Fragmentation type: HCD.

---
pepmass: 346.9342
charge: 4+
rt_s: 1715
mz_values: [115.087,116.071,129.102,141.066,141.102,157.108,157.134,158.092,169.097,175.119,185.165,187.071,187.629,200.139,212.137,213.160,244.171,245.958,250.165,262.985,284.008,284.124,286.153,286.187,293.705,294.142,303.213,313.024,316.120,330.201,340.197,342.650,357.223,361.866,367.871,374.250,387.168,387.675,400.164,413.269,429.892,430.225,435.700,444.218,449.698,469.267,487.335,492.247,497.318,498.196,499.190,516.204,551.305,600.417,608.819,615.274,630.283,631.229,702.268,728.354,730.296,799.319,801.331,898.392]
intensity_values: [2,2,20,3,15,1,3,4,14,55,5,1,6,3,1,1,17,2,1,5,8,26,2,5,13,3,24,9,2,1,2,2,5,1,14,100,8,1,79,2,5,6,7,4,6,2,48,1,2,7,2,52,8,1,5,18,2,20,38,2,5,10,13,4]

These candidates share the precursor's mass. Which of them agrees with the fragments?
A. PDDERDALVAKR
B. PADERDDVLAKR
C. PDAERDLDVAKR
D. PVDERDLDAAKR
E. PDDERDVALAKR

Result: B, PADERDDVLAKR. Number of matched b and y ions: 8 for A, 18 for B, 9 for C, 5 for D and 9 for E.

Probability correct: 0.99
Assigned peaks:
- y3, 374.250
- b7++, 400.164
- y1, 175.119
- internal DERD, 516.204
- y4, 487.335
- b3, 284.124
- y2, 303.213
- y4++, 244.171
- a2, 141.102
- y9+++, 367.871
- b2, 169.097
- y5++, 293.705
- b7, 799.319
- y9++, 551.305
- y11+++ isotope, 430.225
- b8++, 449.698
- y3++, 187.629
- y3-NH3, 357.223
- internal VL-CO, 185.165
- y2-NH3, 286.187
- y11+++, 429.892
- y10++, 608.819
- y1-NH3, 158.092
- b8, 898.392
- internal AK, 200.139
- b6++, 342.650
- internal ER, 286.153
- internal VL, 213.160
- y1-H2O, 157.108
- internal AD, 187.071